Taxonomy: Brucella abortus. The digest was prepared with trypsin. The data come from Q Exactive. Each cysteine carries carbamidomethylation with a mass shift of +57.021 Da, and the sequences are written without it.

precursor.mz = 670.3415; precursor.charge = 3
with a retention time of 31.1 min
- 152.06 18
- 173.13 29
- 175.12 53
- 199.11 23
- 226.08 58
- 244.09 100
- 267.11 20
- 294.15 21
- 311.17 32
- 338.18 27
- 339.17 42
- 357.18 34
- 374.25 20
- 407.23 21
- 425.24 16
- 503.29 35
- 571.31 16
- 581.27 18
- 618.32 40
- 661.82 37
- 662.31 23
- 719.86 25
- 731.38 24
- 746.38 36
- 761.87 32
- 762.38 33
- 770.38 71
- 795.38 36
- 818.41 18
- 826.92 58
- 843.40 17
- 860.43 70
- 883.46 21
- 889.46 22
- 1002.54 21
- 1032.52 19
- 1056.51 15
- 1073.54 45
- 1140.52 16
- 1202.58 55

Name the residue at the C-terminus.
Arginine [R].

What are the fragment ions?
175.12 → y_1 +R
374.25 → y_3 +AK
503.29 → y_4 +E
618.32 → y_5 +D
746.38 → y_6 +Q
860.43 → y_7 +N
1073.54 → y_9 +NV
1202.58 → y_10 +E
719.86 → y_12(2+) +VH
770.38 → y_13(2+) +T
826.92 → y_14(2+) +I
883.46 → y_15(2+) +L
244.09 → b_2 +EN
357.18 → b_3 +L
571.31 → b_5 +IT
843.40 → y_7-NH3
1056.51 → y_9-NH3
661.82 → y_11-NH3(2+)
761.87 → y_13-NH3(2+)
818.41 → y_14-NH3(2+)
226.08 → b_2-H2O
339.17 → b_3-H2O
1032.52 → b_9-H2O
267.11 → int HE
338.18 → int TVH
762.38 → y_13-NH3(2+) iso1

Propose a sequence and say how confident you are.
{"ENLITVHENVNQDEAKR": "99%"}

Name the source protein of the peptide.
Inosine-5'-monophosphate dehydrogenase (guaB, Q577G1), residues 165 to 181.

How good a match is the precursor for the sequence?
theoretical_mz=670.3397; error=+2.6 ppm.